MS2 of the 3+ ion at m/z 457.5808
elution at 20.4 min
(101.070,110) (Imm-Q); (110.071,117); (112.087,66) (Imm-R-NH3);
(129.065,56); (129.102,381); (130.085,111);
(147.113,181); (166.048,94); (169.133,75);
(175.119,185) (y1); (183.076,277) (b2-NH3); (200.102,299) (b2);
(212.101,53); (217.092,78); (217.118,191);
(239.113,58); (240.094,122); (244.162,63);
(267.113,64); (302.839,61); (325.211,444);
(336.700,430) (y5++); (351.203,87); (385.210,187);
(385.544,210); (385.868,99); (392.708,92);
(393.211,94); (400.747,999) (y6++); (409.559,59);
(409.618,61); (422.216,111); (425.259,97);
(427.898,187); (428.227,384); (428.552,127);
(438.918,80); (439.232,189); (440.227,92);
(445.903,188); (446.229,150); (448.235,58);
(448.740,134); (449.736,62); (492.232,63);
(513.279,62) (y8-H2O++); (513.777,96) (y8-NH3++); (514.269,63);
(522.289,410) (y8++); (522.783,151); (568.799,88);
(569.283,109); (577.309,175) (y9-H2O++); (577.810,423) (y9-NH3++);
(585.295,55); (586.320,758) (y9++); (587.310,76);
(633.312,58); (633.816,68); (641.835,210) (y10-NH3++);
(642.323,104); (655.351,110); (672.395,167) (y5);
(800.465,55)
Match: AQQQDKPPRFR [0.99]
Modifications: none
Molecular formula: C59H95N21O17
Mass error: -0.7 ppm
Matched intensity: 44%
Bonds covered: 5 of 10
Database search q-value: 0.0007
Source protein: Protein PRRC2A (Prrc2a, Q7TSC1)
Protein positions: 1243-1253
Taxon: Mus musculus
Neutral mass: 1369.721 Da
Order taken from the database: A1-Q2, Q4-D5, P7-F10

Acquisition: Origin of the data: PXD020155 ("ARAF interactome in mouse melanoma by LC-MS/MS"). Sample origin: Mus musculus. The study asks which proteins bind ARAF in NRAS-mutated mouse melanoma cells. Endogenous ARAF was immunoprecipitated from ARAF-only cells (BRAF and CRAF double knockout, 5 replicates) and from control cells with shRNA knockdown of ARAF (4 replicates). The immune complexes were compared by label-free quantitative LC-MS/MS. The sample: strain: NRAS-mutated mouse melanoma cells; material: cultured melanoma cells; medium: HAM F-12 with 10% fetal bovine serum; extract: anti-ARAF immunoprecipitation, on-bead tryptic digest. Digestion of the proteins employed trypsin. Instrument = Q Exactive HF-X; fragmentation = HCD.